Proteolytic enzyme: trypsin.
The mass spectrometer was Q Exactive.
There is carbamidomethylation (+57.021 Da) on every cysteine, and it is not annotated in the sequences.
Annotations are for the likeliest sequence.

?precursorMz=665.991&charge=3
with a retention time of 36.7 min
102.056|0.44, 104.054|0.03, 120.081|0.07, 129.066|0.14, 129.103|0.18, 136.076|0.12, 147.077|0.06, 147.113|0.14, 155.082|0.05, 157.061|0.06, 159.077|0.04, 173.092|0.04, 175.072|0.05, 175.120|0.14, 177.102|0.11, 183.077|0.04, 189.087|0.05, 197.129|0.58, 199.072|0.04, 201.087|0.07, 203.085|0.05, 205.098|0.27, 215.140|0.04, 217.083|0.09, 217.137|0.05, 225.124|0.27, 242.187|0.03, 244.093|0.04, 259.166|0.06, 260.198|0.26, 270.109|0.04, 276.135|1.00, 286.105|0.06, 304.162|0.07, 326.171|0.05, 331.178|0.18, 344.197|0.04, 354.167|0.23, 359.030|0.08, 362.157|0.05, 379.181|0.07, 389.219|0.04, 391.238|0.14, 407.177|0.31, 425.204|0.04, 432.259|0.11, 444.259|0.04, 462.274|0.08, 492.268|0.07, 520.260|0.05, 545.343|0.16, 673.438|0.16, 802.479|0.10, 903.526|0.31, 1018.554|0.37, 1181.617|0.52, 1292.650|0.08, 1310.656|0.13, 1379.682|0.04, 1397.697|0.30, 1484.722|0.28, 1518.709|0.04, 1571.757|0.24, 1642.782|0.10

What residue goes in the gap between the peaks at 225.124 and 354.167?
For a gap of 129.043, the match is glutamate (E), with residue mass 129.043.

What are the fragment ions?
* 197.129 = a2
* 1181.617 = y9
* 102.056 = immonium E
* 1018.554 = y8
* 903.526 = y7
* 1397.697 = y11
* 1484.722 = y12
* 225.124 = b2
* 1571.757 = y13
* 354.167 = b3
* 673.438 = y5
* 545.343 = y4
* 175.120 = y1
* 1310.656 = y10
* 136.076 = immonium Y
* 432.259 = y3
* 1642.782 = y14
* 802.479 = y6
* 217.083 = internal SE
* 1292.650 = y10-H2O
* 201.087 = internal EA
* 304.162 = y2
* 157.061 = internal SS-H2O
* 147.077 = internal SS-CO
* 326.171 = a3
* 189.087 = internal SE-CO
* 175.072 = internal SS
* 425.204 = b4
* 183.077 = internal EA-H2O
* 173.092 = internal EA-CO
* 159.077 = internal AS
* 199.072 = internal SE-H2O
* 1379.682 = y11-H2O
* 242.187 = internal KL

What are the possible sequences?
(-17.03)-QIEASSSEYDTEKLKER
Match confidence: 99%